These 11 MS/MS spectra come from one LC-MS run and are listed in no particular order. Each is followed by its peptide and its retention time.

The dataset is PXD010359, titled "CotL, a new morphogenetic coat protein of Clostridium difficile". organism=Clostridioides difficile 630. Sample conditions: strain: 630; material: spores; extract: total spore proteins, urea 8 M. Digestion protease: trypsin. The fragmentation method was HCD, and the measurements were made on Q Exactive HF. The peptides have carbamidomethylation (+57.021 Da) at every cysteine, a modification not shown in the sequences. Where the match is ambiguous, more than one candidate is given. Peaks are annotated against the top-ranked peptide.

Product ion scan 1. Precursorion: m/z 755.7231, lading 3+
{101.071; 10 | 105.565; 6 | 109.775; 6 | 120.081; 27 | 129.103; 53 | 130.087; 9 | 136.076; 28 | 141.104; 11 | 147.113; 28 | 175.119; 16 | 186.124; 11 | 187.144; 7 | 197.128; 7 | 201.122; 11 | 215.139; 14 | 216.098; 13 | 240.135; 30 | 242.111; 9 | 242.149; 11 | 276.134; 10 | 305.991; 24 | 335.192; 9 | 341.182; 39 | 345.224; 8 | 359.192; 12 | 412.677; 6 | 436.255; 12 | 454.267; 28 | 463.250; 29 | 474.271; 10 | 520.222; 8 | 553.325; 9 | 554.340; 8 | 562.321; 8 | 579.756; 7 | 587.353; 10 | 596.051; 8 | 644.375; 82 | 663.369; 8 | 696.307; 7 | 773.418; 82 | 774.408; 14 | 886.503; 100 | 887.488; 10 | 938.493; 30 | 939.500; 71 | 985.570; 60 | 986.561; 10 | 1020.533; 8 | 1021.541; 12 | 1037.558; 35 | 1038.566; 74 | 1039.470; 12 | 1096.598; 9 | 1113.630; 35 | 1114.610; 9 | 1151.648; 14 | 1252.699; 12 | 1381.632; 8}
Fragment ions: 175.119 (y(1)), 345.224 (y(3)), 474.271 (y(4)), 587.353 (y(5)), 644.375 (y(6)), 773.418 (y(7)), 886.503 (y(8)), 985.570 (y(9)), 1113.630 (y(10)), 276.134 (b(2)), 696.307 (b(5)), 412.677 (b(7)++), 1039.470 (b(9)), 520.222 (b(9)++), 1096.598 (y(10)-NH3), 216.098 (int. GAS), 101.071 (Q immonium), 136.076 (Y immonium)
Plausible peptides:
1) M[+15.9949]KQEYGASQIQVLEGLEAVR - firm
Elution time: 76.1 minutes

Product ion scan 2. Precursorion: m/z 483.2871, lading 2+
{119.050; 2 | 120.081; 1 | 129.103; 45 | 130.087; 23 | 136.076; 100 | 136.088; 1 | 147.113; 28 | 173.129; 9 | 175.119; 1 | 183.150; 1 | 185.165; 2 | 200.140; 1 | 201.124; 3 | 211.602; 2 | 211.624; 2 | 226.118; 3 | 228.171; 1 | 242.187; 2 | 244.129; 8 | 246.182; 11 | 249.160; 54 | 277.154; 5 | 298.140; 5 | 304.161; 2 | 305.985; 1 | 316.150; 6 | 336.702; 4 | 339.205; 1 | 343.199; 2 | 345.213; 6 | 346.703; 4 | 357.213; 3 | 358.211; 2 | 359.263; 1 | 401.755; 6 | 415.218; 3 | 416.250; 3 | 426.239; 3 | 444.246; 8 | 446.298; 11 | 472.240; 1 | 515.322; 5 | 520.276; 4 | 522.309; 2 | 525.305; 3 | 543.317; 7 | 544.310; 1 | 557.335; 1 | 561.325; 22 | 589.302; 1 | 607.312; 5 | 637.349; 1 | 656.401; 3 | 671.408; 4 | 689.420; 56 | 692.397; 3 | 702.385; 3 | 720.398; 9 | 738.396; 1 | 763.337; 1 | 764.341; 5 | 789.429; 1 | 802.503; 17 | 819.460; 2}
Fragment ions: 147.113 (y(1)), 246.182 (y(2)), 359.263 (y(3)), 446.298 (y(4)), 561.325 (y(5)), 689.420 (y(6)), 345.213 (y(6)++), 802.503 (y(7)), 401.755 (y(7)++), 277.154 (b(2)), 520.276 (b(4)), 607.312 (b(5)), 304.161 (b(5)++), 720.398 (b(6)), 819.460 (b(7)), 129.103 (y(1)-H2O), 130.087 (y(1)-NH3), 228.171 (y(2)-H2O), 543.317 (y(5)-H2O), 671.408 (y(6)-H2O), 336.702 (y(6)-NH3++), 589.302 (b(5)-H2O), 702.385 (b(6)-H2O), 249.160 (a(2)), 692.397 (a(6)), 173.129 (int. SI-CO), 201.124 (int. SI), 242.187 (int. LK), 244.129 (int. KD), 298.140 (int. DSI-H2O), 316.150 (int. DSI), 357.213 (int. LKD), 415.218 (int. DSIV), 444.246 (int. LKDS), 136.076 (Y immonium)
Plausible peptides:
1) YLKDSIVK - firm
Elution time: 26.5 minutes

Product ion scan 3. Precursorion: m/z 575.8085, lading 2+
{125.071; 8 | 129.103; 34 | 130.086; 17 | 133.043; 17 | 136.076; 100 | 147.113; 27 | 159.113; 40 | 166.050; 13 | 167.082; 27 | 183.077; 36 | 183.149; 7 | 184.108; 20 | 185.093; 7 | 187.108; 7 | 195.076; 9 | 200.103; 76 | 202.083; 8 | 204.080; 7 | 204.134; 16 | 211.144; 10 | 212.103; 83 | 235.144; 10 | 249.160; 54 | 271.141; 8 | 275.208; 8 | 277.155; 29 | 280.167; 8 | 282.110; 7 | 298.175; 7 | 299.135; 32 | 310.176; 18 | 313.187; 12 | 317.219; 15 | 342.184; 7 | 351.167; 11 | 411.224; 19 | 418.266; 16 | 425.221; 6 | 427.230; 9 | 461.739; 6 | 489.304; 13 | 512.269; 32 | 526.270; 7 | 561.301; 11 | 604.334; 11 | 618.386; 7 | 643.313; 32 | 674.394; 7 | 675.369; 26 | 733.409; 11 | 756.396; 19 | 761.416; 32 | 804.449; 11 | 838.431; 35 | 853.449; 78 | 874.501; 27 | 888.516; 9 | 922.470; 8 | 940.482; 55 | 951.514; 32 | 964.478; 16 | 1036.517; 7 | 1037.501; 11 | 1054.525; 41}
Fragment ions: 147.113 (y(1)), 204.134 (y(2)), 317.219 (y(3)), 418.266 (y(4)), 489.304 (y(5)), 604.334 (y(6)), 675.369 (y(7)), 838.431 (y(8)), 951.514 (y(9)), 200.103 (b(2)), 313.187 (b(3)), 129.103 (y(1)-H2O), 130.086 (y(1)-NH3), 187.108 (y(2)-NH3), 183.077 (b(2)-NH3), 136.076 (Y immonium)
Plausible peptides:
1) AQLYADATLGK - firm
Elution time: 43.6 minutes

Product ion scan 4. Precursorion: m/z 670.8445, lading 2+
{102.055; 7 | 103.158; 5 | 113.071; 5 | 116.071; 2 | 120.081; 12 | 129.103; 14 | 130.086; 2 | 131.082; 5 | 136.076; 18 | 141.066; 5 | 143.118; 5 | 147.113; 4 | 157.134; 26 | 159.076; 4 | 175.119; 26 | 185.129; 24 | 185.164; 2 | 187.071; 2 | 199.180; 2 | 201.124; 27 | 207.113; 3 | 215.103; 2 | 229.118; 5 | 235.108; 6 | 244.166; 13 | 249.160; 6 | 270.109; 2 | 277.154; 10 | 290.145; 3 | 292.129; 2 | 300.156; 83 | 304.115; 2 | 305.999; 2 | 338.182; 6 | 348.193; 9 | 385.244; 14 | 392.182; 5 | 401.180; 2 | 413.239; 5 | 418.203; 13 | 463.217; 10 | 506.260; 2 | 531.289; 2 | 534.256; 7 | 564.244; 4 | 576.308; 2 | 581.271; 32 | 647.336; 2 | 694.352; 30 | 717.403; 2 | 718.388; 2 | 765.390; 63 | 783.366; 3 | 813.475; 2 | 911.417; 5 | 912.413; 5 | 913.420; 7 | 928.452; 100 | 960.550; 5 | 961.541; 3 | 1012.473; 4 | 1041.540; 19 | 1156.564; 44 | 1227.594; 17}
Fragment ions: 175.119 (y(1)), 290.145 (y(2)), 418.203 (y(3)), 581.271 (y(4)), 694.352 (y(5)), 765.390 (y(6)), 928.452 (y(7)), 1041.540 (y(8)), 1156.564 (y(9)), 1227.594 (y(10)), 185.129 (b(2)), 300.156 (b(3)), 413.239 (b(4)), 576.308 (b(5)), 647.336 (b(6)), 401.180 (y(3)-NH3), 564.244 (y(4)-NH3), 911.417 (y(7)-NH3), 157.134 (a(2)), 385.244 (a(4)), 159.076 (int. AD-CO), 187.071 (int. AD), 201.124 (int. DI-CO), 207.113 (int. YA-CO), 229.118 (int. DI), 235.108 (int. YA), 249.160 (int. IY-CO), 277.154 (int. IY), 292.129 (int. YQ), 348.193 (int. IYA), 392.182 (int. DIY), 463.217 (int. ADIY), 136.076 (Y immonium), 912.413 (y(7)-NH3 isotope)
Plausible peptides:
1) IADIYALYQDR - firm
Elution time: 68.6 minutes

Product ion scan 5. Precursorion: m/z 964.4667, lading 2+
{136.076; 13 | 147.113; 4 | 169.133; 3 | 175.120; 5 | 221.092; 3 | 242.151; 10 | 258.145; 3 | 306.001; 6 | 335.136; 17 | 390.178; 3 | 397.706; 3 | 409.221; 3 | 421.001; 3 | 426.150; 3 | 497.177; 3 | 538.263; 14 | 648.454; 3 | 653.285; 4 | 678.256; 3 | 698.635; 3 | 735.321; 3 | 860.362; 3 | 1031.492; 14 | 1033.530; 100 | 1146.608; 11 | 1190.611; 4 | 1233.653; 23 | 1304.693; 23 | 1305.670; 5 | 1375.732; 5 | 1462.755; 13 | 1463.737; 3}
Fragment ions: 175.120 (y(1)), 409.221 (y(3)), 538.263 (y(4)), 653.285 (y(5)), 1033.530 (y(9)), 1146.608 (y(10)), 1233.653 (y(11)), 1304.693 (y(12)), 1375.732 (y(13)), 1462.755 (y(14)), 221.092 (b(2)), 335.136 (b(3)), 678.256 (b(7)-NH3), 136.076 (Y immonium)
Plausible peptides:
1) YGNMSAASIPVALDEAYR - firm
Elution time: 79.9 minutes

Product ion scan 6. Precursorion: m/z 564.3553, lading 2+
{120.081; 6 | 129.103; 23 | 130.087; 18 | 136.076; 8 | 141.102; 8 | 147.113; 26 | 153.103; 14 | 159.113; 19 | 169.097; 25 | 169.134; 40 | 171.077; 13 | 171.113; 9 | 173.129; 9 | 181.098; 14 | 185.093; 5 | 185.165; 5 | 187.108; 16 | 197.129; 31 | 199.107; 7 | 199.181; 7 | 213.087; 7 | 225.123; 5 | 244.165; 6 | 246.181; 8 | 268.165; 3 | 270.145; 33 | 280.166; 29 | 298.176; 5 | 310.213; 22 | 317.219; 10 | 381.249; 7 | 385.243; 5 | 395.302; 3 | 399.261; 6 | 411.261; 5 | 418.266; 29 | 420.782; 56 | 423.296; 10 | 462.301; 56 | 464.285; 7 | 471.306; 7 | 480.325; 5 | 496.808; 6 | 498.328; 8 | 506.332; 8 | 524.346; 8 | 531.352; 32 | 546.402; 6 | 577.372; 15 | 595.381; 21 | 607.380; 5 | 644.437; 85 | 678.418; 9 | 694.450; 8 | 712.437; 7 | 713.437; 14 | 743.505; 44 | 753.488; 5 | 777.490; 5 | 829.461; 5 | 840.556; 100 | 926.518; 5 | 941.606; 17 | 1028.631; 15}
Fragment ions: 147.113 (y(1)), 246.181 (y(2)), 317.219 (y(3)), 418.266 (y(4)), 531.352 (y(5)), 644.437 (y(6)), 743.505 (y(7)), 840.556 (y(8)), 420.782 (y(8)++), 941.606 (y(9)), 471.306 (y(9)++), 1028.631 (y(10)), 187.108 (b(2)), 129.103 (y(1)-H2O), 130.087 (y(1)-NH3), 462.301 (y(9)-H2O++), 169.097 (b(2)-H2O), 270.145 (b(3)-H2O), 159.113 (a(2)), 169.134 (int. PV-CO), 171.113 (int. AV), 181.098 (int. TP-H2O), 197.129 (int. PV), 199.107 (int. TP), 280.166 (int. TPV-H2O), 298.176 (int. TPV), 310.213 (int. PVL), 385.243 (int. LTAV), 399.261 (int. LLTA), 411.261 (int. TPVL), 423.296 (int. PVLL), 524.346 (int. PVLLT), 595.381 (int. PVLLTA)
Plausible peptides:
1) VSTPVLLTAVK - firm
Elution time: 68.0 minutes

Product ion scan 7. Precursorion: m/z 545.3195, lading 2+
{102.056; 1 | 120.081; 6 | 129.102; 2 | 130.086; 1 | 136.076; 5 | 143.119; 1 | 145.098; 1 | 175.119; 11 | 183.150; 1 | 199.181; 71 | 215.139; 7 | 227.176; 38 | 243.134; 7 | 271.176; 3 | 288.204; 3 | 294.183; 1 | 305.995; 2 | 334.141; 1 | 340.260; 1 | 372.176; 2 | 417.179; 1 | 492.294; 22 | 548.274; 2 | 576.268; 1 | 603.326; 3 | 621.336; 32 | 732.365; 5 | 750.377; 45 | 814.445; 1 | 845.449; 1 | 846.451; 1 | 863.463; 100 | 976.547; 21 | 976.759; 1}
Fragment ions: 175.119 (y(1)), 288.204 (y(2)), 492.294 (y(4)), 621.336 (y(5)), 750.377 (y(6)), 863.463 (y(7)), 976.547 (y(8)), 227.176 (b(2)), 340.260 (b(3)), 271.176 (y(2)-NH3), 603.326 (y(5)-H2O), 732.365 (y(6)-H2O), 845.449 (y(7)-H2O), 199.181 (a(2)), 215.139 (int. LE-CO), 243.134 (int. LE), 334.141 (int. EGF), 372.176 (int. LEE), 102.056 (E immonium), 120.081 (F immonium), 846.451 (y(7)-H2O isotope)
Plausible peptides:
1) ILLEEGFIR - firm
Elution time: 74.6 minutes

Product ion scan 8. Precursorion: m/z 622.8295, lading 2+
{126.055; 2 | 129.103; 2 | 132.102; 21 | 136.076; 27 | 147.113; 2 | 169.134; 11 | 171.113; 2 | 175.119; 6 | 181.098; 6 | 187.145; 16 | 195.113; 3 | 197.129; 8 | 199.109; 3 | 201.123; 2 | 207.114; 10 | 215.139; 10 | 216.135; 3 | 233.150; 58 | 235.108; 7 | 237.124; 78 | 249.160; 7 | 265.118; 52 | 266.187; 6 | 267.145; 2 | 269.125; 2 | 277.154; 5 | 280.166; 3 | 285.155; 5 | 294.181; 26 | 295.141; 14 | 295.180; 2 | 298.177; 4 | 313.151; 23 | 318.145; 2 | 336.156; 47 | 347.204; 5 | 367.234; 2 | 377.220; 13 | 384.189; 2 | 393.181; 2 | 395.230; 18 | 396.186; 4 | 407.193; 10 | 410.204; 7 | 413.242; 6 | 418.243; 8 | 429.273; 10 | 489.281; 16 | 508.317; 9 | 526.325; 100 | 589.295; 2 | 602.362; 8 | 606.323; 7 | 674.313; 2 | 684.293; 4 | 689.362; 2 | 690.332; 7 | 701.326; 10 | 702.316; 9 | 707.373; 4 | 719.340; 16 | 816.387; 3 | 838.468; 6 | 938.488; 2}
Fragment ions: 132.102 (y(1)), 233.150 (y(2)), 429.273 (y(4)), 526.325 (y(5)), 838.468 (y(8)), 265.118 (b(2)), 336.156 (b(3)), 407.193 (b(4)), 719.340 (b(7)), 816.387 (b(8)), 215.139 (y(2)-H2O), 508.317 (y(5)-H2O), 318.145 (b(3)-H2O), 701.326 (b(7)-H2O), 702.316 (b(7)-NH3), 237.124 (a(2)), 169.134 (int. PV-CO), 171.113 (int. PT-CO), 181.098 (int. PT-H2O), 195.113 (int. PP), 197.129 (int. PV), 199.109 (int. PT), 201.123 (int. VT), 207.114 (int. YA-CO), 235.108 (int. YA), 280.166 (int. PVT-H2O), 294.181 (int. PPV), 295.141 (int. PTN-H2O), 298.177 (int. PVT), 313.151 (int. PTN), 384.189 (int. APTN), 395.230 (int. PPVT), 410.204 (int. PTNP), 606.323 (int. PTNPPV), 136.076 (Y immonium)
Plausible peptides:
1) TYAAPTNPPVTI - firm
Elution time: 71.5 minutes

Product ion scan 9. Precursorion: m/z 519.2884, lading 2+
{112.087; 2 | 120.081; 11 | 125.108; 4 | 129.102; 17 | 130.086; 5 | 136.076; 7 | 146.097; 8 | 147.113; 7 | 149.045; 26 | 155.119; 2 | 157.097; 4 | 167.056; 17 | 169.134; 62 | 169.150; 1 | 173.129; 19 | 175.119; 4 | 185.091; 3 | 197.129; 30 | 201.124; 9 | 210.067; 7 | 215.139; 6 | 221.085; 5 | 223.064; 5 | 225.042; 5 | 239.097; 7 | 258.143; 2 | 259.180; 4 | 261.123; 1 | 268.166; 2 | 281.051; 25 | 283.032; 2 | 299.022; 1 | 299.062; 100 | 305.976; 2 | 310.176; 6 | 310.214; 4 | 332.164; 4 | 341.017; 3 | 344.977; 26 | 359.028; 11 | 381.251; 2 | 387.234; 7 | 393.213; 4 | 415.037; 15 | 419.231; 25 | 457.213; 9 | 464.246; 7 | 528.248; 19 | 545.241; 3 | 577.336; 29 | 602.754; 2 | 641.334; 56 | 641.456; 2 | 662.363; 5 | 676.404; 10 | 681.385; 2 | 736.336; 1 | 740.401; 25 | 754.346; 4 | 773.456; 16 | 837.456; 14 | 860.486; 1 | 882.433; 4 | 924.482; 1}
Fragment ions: 147.113 (y(1)), 310.176 (y(2)), 457.213 (y(3)), 528.248 (y(4)), 641.334 (y(5)), 740.401 (y(6)), 837.456 (y(7)), 419.231 (y(7)++), 924.482 (y(8)), 201.124 (b(2)), 129.102 (y(1)-H2O), 130.086 (y(1)-NH3), 393.213 (y(3)-CH4SO), 577.336 (y(5)-CH4SO), 676.404 (y(6)-CH4SO), 773.456 (y(7)-CH4SO), 387.234 (y(7)-CH4SO++), 860.486 (y(8)-CH4SO), 173.129 (a(2)), 310.214 (int. PVL), 332.164 (int. LAM[+15.9949]), 381.251 (int. PVLA), 136.076 (Y immonium)
Plausible peptides:
1) LSPVLAM[+15.9949]YK - firm
Elution time: 49.9 minutes

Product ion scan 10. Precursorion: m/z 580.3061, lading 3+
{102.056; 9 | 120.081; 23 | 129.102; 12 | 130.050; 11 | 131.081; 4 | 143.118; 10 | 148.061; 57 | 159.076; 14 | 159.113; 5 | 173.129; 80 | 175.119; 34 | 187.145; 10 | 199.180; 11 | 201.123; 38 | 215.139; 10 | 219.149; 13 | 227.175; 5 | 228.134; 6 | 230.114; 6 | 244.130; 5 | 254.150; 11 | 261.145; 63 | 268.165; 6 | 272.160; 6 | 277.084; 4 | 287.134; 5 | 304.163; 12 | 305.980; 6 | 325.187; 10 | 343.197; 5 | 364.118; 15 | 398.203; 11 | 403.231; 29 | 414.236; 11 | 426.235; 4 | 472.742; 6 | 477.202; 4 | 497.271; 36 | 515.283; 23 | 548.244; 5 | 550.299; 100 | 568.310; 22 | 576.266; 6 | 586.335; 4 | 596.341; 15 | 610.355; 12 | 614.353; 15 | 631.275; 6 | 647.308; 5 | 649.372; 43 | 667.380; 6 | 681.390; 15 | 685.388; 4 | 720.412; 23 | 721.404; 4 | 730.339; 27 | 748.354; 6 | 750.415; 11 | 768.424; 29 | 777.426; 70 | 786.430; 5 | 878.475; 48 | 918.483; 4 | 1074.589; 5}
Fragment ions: 175.119 (y(1)), 304.163 (y(2)), 403.231 (y(3)), 550.299 (y(4)), 649.372 (y(5)), 325.187 (y(5)++), 720.412 (y(6)), 777.426 (y(7)), 878.475 (y(8)), 576.266 (b(5)), 647.308 (b(6)), 748.354 (b(7)), 287.134 (y(2)-NH3), 1074.589 (y(10)-H2O), 730.339 (b(7)-H2O), 159.113 (a(2)), 131.081 (int. TG-CO), 159.076 (int. TG), 187.145 (int. TL-CO), 215.139 (int. TL), 228.134 (int. GAV), 230.114 (int. TGA), 254.150 (int. LTG-H2O), 272.160 (int. LTG), 277.084 (int. EM[+15.9949]), 343.197 (int. LTGA), 364.118 (int. SEM[+15.9949]), 477.202 (int. SEM[+15.9949]L), 102.056 (E immonium), 120.081 (F immonium)
Plausible peptides:
1) VSEM[+15.9949]LATLTGAVFVER - firm
Elution time: 84.6 minutes

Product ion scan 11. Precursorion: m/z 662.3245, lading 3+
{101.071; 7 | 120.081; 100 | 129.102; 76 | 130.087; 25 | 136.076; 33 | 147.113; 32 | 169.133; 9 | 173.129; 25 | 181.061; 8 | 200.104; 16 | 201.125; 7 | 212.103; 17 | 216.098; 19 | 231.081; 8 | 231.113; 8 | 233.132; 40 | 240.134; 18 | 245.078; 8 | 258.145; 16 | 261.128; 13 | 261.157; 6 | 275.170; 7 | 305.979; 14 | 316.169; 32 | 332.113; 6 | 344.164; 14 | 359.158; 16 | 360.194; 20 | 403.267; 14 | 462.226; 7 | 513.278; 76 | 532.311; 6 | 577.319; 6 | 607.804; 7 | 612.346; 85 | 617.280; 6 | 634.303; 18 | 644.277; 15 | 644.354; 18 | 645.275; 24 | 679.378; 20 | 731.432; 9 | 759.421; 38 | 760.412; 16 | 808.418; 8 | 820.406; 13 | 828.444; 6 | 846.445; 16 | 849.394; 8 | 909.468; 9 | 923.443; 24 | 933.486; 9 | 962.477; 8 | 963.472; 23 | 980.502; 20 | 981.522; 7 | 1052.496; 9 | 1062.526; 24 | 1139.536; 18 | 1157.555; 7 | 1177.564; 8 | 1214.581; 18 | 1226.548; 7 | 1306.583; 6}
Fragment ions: 147.113 (y(1)), 275.170 (y(2)), 403.267 (y(3)), 532.311 (y(4)), 679.378 (y(5)), 808.418 (y(6)), 923.443 (y(7)), 462.226 (y(7)++), 1052.496 (y(8)), 1139.536 (y(9)), 1226.548 (y(10)), 513.278 (b(4)), 612.346 (b(5)), 759.421 (b(6)), 846.445 (b(7)), 933.486 (b(8)), 1062.526 (b(9)), 1177.564 (b(10)), 1306.583 (b(11)), 129.102 (y(1)-H2O), 130.087 (y(1)-NH3), 258.145 (y(2)-NH3), 849.394 (y(14)-H2O++), 828.444 (b(7)-H2O), 645.275 (b(11)-NH3++), 245.078 (int. ED), 101.071 (Q immonium), 120.081 (F immonium)
Plausible peptides:
1) RLNEVFSSEDEFEKQK - firm
Elution time: 42.6 minutes